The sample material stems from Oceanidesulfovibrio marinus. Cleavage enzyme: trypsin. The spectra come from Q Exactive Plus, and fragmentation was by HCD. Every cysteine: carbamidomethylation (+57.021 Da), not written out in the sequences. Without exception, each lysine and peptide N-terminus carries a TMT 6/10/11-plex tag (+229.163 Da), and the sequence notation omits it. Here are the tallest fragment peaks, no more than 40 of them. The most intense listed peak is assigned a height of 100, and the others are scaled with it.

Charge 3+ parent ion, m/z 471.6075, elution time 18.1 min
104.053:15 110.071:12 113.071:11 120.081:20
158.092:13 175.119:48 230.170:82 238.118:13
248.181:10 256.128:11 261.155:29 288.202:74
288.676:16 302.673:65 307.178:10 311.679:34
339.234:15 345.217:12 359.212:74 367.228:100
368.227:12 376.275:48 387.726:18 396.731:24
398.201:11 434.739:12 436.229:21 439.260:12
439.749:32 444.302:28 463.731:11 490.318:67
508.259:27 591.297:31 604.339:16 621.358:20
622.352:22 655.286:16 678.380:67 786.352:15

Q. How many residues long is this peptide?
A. The peptide has 9 residues.

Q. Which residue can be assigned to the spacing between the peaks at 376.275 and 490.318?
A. The gap is 114.043, which matches asparagine (N), residue mass 114.043.

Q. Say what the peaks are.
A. y1 +K at 376.275, y2 +N at 490.318, y3 +M at 621.358, y4 +G at 678.380, b1 +H at 367.228, b3^2 +PG at 261.155, b4 +T at 622.352, b4^2 at 311.679, b6^2 +LG at 396.731, b4-H2O at 604.339, b4-H2O^2 at 302.673, b5-H2O^2 at 359.212, b6-H2O^2 at 387.726, a1 at 339.234, internal-PGT-H2O at 238.118, internal-PGT at 256.128, imm(M) at 104.053, imm(H) at 110.071, intact tag at 230.170

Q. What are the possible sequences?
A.
#1 HPGTLGMNK - 99%

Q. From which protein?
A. VCBS repeat-containing protein (E8L03_15220, A0ABX6NKH0), residues 534 to 542; it is shared, with other genes numbering 1.

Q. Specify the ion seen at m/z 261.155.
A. The peak at m/z 261.155 is b3^2: the first 3 residues (HPG), charge 2+.

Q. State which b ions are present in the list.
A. b1, b3, b4 and b6.